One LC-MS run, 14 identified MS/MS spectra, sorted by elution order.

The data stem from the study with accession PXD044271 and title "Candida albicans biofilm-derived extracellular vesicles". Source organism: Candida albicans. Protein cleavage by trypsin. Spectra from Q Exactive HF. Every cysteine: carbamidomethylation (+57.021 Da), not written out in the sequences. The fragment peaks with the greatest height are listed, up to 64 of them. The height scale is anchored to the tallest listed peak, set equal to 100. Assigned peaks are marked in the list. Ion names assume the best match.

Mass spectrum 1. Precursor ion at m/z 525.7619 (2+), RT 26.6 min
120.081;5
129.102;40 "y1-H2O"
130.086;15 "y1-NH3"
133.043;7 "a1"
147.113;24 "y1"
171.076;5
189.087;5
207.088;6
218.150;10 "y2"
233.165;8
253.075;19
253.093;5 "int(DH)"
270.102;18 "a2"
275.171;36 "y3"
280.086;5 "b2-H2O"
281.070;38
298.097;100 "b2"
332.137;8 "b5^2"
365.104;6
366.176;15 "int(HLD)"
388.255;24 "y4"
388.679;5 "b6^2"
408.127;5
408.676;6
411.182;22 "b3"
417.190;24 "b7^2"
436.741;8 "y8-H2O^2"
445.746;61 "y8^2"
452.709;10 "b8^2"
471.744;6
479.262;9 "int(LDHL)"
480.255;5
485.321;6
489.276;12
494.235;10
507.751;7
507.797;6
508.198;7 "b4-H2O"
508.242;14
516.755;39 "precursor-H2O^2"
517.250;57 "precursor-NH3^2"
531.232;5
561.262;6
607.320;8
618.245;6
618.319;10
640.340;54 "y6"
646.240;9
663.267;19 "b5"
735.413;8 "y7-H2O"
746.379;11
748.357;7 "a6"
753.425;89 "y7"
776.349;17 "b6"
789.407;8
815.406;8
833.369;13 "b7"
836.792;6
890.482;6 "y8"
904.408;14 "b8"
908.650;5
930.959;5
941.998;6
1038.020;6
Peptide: CHLDHLGAK [very strong]
PTMs: only the fixed ones

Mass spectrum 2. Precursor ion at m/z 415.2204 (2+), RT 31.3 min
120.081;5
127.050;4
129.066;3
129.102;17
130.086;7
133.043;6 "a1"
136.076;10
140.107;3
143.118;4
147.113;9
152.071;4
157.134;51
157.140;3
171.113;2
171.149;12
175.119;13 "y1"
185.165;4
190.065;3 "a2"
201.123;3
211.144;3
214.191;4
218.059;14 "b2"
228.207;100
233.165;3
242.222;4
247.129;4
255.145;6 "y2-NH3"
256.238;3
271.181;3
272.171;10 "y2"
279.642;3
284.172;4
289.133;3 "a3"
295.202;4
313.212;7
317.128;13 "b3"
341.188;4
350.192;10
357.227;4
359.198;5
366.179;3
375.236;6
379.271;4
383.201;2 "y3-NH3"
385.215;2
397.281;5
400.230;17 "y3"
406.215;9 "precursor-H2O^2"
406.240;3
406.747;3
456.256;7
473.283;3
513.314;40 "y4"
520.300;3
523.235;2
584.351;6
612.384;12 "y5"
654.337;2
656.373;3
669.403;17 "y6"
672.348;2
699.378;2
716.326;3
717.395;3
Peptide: CGVIQPR [very strong]
PTMs: only the fixed ones

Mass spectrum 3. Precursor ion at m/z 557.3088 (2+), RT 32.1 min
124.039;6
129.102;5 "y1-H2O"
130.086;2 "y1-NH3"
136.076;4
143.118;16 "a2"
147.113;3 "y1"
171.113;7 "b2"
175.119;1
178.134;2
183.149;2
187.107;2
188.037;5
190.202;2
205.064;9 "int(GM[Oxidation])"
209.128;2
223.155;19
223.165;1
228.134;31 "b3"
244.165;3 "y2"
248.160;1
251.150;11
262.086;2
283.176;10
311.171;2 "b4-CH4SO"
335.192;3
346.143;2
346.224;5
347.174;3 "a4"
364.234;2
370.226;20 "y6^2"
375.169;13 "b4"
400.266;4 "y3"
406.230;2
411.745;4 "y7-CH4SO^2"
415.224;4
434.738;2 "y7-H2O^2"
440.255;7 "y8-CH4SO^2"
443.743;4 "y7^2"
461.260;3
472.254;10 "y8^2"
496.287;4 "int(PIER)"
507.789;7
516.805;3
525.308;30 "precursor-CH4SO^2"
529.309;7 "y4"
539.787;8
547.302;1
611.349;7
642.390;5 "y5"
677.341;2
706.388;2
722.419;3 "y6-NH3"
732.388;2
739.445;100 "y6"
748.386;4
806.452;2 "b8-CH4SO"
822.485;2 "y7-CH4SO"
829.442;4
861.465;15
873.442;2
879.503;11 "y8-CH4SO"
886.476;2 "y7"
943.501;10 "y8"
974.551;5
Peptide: GIGM[Oxidation]PIERPK [very strong]
PTMs: oxidation on M4

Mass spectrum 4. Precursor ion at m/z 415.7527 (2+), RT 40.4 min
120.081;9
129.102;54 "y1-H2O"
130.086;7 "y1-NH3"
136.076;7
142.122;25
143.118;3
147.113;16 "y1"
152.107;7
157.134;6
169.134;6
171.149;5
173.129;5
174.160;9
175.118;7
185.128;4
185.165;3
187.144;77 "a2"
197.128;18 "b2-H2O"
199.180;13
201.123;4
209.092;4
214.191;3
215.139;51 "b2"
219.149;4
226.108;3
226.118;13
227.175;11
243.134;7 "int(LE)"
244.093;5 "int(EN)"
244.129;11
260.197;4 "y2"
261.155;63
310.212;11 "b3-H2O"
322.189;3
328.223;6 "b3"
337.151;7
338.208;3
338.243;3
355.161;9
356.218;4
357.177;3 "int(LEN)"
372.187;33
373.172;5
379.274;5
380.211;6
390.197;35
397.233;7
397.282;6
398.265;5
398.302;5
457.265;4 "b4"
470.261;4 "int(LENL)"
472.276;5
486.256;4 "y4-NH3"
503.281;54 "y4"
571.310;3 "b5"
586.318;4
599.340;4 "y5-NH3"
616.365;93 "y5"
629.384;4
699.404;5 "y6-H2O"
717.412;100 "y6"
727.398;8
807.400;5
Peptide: ITLENLK [very strong]
PTMs: none

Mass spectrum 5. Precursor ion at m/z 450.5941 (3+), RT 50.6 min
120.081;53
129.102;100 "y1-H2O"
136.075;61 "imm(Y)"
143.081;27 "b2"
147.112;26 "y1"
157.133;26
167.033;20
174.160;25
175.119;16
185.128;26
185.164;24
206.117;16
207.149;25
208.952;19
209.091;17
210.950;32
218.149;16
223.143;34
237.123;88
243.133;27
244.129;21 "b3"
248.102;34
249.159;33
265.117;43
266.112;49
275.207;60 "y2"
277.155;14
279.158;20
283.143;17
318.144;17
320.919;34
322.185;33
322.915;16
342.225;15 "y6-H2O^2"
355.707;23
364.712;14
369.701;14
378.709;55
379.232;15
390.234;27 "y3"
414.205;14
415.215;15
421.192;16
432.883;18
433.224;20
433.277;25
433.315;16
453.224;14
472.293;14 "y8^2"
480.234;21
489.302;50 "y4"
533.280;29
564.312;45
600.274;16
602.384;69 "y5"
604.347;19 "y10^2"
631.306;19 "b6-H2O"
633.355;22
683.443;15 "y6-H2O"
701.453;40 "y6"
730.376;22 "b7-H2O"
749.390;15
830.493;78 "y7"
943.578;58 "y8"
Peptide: AATYIEVLVDKK [very strong]
PTMs: none

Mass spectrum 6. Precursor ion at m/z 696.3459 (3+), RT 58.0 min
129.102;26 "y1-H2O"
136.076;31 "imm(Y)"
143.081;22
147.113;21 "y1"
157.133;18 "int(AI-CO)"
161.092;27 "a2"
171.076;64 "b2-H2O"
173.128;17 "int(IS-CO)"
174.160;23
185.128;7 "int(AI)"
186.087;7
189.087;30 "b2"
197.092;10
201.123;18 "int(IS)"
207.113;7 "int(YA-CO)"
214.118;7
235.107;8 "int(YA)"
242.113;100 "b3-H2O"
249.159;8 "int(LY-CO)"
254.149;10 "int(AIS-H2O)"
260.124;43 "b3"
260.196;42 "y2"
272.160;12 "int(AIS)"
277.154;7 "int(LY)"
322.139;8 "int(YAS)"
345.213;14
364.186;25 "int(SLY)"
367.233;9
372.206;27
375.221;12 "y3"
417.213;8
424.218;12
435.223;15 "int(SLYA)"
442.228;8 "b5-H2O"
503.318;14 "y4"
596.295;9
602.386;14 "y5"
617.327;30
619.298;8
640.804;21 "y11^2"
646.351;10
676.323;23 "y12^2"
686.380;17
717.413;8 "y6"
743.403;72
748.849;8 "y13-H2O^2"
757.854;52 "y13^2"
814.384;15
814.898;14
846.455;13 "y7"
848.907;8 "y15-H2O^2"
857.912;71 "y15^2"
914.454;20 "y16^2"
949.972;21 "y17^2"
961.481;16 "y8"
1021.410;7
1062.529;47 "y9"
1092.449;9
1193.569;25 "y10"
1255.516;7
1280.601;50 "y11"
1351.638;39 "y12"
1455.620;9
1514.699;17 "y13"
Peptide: STAISLYASMTDEDVKDIK [very strong]
PTMs: none

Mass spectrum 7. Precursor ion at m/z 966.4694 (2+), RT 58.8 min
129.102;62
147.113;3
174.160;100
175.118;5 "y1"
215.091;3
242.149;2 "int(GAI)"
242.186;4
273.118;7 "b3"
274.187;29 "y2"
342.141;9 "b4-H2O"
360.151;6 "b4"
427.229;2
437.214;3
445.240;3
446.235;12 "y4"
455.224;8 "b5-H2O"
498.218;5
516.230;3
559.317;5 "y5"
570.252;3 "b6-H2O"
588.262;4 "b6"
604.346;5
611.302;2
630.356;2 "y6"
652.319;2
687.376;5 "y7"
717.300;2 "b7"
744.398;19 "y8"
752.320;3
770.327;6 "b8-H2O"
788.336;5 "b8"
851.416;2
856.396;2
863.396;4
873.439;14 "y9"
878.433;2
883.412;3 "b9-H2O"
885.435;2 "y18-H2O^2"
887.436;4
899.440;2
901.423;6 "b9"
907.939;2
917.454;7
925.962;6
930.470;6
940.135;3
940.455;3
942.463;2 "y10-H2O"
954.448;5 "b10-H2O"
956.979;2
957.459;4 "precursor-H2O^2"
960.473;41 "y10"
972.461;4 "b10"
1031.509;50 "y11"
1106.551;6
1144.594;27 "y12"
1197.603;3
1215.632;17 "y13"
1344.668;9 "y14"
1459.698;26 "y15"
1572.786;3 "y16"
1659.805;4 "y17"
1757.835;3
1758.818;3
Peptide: SGQSIDEALASEGGAIGDVR [very strong]
PTMs: none

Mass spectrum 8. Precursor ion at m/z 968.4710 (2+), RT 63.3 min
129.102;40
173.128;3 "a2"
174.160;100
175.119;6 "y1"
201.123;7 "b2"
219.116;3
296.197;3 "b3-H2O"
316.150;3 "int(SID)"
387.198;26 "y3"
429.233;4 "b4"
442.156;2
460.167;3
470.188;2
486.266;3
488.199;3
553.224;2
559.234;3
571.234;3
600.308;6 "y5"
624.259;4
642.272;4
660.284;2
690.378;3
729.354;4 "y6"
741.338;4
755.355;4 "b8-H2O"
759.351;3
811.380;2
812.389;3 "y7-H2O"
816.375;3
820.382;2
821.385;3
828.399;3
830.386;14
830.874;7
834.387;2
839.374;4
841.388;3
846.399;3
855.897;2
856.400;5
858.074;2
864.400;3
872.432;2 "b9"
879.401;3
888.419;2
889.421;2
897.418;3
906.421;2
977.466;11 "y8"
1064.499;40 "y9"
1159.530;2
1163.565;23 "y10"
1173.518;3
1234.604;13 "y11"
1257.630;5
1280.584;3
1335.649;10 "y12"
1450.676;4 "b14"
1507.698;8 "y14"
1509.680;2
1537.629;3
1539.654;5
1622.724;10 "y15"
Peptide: ISIDGDTAVSFTENVPDR [very strong]
PTMs: none

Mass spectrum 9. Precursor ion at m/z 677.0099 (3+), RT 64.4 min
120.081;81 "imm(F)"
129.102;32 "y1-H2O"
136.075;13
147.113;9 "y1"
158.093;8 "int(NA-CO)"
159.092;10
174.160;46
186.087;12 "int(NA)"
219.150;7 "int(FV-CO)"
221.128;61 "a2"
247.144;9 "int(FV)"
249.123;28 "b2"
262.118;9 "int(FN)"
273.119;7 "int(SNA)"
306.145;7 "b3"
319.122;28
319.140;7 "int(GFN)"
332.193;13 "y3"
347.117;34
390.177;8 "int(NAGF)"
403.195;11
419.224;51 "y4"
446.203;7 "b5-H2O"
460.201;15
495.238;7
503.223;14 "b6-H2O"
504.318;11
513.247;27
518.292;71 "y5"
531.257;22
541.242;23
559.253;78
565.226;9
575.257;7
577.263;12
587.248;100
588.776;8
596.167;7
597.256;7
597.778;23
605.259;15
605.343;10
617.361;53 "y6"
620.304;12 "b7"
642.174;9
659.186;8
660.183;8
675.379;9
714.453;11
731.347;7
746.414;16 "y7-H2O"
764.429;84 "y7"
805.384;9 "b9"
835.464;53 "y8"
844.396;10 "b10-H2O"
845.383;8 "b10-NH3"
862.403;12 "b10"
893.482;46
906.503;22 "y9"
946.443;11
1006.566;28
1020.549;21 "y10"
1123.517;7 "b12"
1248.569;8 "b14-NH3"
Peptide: TFGSAGVNAGFNAAFVVSNAK [very strong]
PTMs: none

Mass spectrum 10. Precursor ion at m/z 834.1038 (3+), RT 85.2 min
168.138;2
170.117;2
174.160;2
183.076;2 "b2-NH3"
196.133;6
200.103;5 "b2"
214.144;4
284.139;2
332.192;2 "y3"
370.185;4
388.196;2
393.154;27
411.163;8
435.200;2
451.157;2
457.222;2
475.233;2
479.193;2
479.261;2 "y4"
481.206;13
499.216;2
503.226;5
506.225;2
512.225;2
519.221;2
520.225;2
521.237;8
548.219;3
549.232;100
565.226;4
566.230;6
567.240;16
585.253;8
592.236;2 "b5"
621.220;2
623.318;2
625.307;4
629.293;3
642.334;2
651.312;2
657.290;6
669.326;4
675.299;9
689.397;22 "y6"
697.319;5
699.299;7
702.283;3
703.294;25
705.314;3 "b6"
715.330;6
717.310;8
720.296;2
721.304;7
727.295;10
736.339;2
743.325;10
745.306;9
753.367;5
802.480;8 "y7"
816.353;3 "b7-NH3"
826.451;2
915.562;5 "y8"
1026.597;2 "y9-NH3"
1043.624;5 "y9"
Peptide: AQYNDIQPWNNLQLLPLFNAK [strong]
PTMs: none

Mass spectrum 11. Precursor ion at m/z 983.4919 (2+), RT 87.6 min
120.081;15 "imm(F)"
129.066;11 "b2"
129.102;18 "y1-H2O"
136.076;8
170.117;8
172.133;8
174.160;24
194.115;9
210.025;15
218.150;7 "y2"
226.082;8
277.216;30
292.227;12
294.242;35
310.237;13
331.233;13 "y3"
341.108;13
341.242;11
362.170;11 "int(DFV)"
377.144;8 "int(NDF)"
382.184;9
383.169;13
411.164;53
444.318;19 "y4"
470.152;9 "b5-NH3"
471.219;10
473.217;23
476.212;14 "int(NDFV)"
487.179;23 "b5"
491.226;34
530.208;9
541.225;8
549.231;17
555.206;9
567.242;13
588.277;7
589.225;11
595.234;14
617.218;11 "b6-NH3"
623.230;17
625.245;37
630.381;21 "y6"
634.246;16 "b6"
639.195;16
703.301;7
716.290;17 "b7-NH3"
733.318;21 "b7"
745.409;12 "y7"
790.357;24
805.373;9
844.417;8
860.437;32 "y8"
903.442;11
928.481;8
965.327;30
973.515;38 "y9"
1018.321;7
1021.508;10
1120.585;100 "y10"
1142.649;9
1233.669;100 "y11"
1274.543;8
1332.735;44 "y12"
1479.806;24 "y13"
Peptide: GAENDFVIFIDDADLLAK [very strong]
PTMs: none

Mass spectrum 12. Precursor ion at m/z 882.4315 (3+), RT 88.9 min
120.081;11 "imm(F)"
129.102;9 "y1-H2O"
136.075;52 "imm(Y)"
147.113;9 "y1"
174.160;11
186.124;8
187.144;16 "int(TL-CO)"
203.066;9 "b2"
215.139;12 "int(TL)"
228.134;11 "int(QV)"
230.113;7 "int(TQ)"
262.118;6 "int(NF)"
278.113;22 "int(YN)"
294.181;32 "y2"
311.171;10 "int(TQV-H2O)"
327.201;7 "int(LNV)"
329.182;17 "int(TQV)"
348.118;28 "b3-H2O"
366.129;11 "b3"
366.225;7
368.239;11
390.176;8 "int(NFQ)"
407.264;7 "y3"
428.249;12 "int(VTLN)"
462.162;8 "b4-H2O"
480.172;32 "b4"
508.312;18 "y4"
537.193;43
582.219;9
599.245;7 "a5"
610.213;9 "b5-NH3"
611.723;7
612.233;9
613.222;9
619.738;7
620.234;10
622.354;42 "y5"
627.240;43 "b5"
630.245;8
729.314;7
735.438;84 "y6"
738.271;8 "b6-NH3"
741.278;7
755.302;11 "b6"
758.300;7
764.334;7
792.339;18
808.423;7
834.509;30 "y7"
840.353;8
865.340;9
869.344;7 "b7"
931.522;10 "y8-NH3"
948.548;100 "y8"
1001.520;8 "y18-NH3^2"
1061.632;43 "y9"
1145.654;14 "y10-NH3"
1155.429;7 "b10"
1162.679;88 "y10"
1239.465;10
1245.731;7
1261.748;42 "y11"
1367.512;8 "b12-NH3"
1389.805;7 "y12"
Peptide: DSYNFQNGDNTQVTLNVLNTIFK [very strong]
PTMs: none

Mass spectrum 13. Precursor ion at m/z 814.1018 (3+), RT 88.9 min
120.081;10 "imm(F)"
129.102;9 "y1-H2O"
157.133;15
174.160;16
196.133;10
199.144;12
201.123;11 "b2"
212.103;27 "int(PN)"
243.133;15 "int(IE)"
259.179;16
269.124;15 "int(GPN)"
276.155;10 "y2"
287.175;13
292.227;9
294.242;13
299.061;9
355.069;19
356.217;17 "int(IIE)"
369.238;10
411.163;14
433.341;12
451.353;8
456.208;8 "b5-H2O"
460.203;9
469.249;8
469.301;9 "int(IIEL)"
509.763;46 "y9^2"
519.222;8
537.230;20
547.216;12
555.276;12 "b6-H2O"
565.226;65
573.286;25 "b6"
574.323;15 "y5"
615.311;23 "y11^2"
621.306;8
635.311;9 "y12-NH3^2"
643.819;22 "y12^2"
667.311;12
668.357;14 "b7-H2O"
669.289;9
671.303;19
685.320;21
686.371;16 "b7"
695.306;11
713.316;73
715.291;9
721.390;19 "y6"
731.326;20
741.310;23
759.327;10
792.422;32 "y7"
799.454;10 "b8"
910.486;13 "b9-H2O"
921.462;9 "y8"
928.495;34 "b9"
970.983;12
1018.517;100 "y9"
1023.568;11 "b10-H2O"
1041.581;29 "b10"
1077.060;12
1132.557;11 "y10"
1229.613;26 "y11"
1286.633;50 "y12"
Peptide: LSGTDVIIELIGPNPEAFANIEK [very strong]
PTMs: none

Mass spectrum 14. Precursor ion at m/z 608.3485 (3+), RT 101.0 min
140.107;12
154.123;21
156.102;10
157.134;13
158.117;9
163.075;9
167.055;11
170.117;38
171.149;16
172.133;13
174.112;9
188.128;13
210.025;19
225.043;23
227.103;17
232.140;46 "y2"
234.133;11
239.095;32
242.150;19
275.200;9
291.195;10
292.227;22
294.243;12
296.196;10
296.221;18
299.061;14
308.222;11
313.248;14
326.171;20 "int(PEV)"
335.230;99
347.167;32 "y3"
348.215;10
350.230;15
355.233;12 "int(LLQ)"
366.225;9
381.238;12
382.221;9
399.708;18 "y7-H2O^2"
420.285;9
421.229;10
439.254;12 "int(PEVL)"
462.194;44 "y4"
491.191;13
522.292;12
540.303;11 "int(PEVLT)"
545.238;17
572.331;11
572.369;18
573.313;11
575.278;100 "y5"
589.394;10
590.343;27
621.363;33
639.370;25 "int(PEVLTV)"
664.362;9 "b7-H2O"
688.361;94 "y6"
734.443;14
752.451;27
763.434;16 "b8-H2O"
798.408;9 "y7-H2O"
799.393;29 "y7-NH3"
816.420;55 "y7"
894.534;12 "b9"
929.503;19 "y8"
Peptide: AAPEVLTVLLQILDDGR [strong]
PTMs: none